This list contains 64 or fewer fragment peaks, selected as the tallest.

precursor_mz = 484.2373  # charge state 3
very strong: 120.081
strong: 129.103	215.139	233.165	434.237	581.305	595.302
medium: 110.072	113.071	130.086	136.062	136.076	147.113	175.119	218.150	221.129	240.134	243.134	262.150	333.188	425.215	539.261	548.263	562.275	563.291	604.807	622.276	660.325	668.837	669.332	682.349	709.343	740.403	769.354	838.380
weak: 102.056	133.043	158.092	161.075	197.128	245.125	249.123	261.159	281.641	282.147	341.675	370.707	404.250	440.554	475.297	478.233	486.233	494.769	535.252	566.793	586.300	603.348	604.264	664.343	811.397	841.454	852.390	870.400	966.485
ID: KQYDSFTFTASR
Assignment confidence: very strong
Mods: none | Molecular formula: C65H95N17O21 | Calculated monoisotopic mass: 1449.6888 Da | Mass error: +0.8 ppm | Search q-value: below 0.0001 | From protein: Transmembrane emp24 domain-containing protein 7 (Tmed7, D3YZZ5) | Protein positions: 91-102 | Species: Mus musculus | Observed mass: 1449.690 Da
Fragment assignments:
y1	175.119
y2	262.150
y3	333.188
y4	434.237
y5	581.305
y6	682.349
b4	535.252
b6	769.354
b7	870.400
y1-NH3	158.092
y2-NH3	245.125
y5-H2O	563.291
y5-H2O^2	282.147
y6-H2O	664.343
b2-NH3	240.134
b7-H2O	852.390
prec-H2O^3	478.233
internal FT-CO	221.129
internal FT	249.123
immonium F	120.081
immonium Y	136.076
Looks chimeric with: LFGGSFTHQASVAK, 3+, precursor 483.92. Ions: y1 147.113, y2 218.150, b2 261.159, y4 404.250, y6 603.348, y7 740.403, y8 841.454

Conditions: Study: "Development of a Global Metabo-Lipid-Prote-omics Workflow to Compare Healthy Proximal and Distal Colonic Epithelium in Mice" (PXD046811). The sample was taken from Mus musculus. The sample: genotype: wild type; health: healthy. Digestion protease: trypsin. Which instrument and fragmentation? Q Exactive HF-X and HCD.